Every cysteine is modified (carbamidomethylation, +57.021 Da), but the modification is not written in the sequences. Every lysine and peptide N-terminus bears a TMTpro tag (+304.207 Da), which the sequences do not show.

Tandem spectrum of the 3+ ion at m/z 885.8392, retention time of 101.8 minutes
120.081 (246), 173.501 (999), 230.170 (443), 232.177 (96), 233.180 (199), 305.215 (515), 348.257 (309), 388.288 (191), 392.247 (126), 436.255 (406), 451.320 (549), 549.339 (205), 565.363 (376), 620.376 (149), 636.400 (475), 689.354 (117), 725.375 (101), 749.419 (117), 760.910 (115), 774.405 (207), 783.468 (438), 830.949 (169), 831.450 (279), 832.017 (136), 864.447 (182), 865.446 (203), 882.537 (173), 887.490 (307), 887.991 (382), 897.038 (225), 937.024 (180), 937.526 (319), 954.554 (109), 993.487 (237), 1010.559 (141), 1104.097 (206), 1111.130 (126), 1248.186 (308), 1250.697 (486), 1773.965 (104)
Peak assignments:
120.081,imm(F)
305.215,cleaved tag
436.255,b1
451.320,y1
549.339,b2
565.363,y2
620.376,b3
636.400,y3
689.354,b9++
749.419,b4
774.405,b11++
783.468,y4
830.949,b12++
831.450,b12++ isotope
832.017,y12++
864.447,b5
882.537,y5
887.490,b13++
887.991,b13++ isotope
937.024,b14++
937.526,b14++ isotope
993.487,b6
1010.559,b15++
1773.965,b13
Hits:
  MLAEDELRDAVLLVFANK, very high
Modified residues: only the fixed ones
Formula: C107[13C]14H201N25[15N]4O34S
Error: -0.2 ppm
Explained intensity: 60%
Bonds covered: 14 of 17
Neutral mass: 2654.496 Da
Order not fixed by the main ion series: L7-D9, A10-V11

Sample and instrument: The analysed material came from Rattus norvegicus. Sample details: material: whole brain. The proteins underwent trypsin digestion. Instrument = Orbitrap Fusion; fragmentation = HCD.